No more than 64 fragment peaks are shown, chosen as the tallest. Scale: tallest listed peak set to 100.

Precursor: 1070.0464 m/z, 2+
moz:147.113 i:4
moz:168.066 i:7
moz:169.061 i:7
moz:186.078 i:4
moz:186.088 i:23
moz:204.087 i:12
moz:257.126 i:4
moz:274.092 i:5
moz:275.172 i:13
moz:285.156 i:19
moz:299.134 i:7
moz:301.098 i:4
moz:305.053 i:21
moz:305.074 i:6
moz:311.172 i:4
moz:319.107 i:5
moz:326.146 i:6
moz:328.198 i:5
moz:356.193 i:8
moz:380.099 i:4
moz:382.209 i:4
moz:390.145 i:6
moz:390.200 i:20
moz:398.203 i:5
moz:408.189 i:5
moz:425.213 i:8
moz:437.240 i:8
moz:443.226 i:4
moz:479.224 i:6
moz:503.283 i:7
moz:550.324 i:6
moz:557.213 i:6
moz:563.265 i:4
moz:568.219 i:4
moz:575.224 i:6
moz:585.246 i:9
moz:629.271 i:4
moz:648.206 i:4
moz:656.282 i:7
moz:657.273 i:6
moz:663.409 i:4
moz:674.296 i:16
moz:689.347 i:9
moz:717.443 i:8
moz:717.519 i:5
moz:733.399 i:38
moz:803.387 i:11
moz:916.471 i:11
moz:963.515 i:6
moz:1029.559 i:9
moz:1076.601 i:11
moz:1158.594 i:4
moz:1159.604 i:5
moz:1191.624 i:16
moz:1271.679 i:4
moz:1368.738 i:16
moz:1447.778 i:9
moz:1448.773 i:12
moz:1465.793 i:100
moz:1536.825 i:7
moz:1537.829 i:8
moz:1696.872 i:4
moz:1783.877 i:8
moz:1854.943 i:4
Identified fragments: y1+ +K 147.113, y3+ +GA 275.172, y4+ +N(deam) 390.200, y5+ +I 503.283, y7+ +GE 689.347, y8+ +N 803.387, y9+ +L 916.471, y10+ +I 1029.559, y11+ +E 1158.594, y12+ +L 1271.679, y13+ +P 1368.738, y14+ +P 1465.793, y14++ 733.399, y15+ +A 1536.825, y16+ +C(cam) 1696.872, y17+ +S 1783.877, y18+ +A 1854.943, b2+ +GQ 186.088, b3+ +V 285.156, b4+ +A 356.193, b5+ +S 443.226, b7+ +C(cam)A 674.296, y14-H2O+ 1447.778, y14-NH3+ 1448.773, b2-NH3+ 169.061, b5-H2O+ 425.213, b6-H2O+ 585.246, b7-H2O+ 656.282, b7-NH3+ 657.273, a4+ 328.198, internal ASC(cam)-H2O 301.098, internal ASC(cam) 319.107, internal ASC(cam)A 390.145, internal PPLE 437.240, internal PPLEI 550.324, internal PPLEIL 663.409, y11+ isotope 1159.604, y15+ isotope 1537.829
Matches:
1) GQVASC(cam)APPLEILNGEIN(deam)GAK (near certain, 99%)
Chemical formula: C91H151N25O32S
Monoisotopic mass: 2138.0678 Da
Explained intensity: 72%
Bond coverage: 17 of 20
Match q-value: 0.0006
Observed mass: 2138.078 Da

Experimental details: The sample was sourced from Mus musculus. Cleavage enzyme: trypsin. Precursors were fragmented using HCD; instrument: Q Exactive HF.